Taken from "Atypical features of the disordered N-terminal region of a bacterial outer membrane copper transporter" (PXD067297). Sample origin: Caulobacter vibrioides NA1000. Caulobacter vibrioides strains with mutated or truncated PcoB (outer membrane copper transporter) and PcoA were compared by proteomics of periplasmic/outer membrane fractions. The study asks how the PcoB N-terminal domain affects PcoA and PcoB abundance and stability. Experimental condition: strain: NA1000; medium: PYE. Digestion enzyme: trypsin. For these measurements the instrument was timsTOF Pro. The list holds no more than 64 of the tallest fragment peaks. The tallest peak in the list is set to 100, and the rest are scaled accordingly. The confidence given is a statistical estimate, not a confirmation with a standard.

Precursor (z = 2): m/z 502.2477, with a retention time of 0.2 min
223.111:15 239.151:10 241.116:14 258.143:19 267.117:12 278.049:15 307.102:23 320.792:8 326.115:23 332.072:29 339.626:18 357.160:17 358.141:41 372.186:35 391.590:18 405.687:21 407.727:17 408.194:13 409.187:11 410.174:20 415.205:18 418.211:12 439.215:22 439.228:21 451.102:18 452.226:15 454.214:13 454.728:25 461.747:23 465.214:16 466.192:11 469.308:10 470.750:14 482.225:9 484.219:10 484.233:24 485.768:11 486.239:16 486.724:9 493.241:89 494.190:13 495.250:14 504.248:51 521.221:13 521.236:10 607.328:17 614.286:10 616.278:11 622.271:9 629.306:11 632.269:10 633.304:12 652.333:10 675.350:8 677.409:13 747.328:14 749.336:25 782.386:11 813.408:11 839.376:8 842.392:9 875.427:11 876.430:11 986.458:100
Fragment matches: b2-18 at 239.151, y2-18 at 258.143, int(QPM) at 357.160, int(PME) at 358.141, b3 at 372.186, y4-18 at 486.239, precursor-18^2+ at 493.241, y4 at 504.248, y5-18 at 614.286, y6 at 747.328, b7-18 at 839.376, y7 at 875.427, y7 M+1 at 876.430
Possible peptides:
1) QKDQPMEK, very high
Mods: none
Elemental formula: C41H70N12O15S
Calculated mass: 1002.4804 Da
Mass error: +0.4 ppm
Matched intensity: 28%
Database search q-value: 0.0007
Protein match: 2-oxoacid ferredoxin oxidoreductase Vor (vor, A0A0H3CCR2)
Measured neutral mass: 1002.481 Da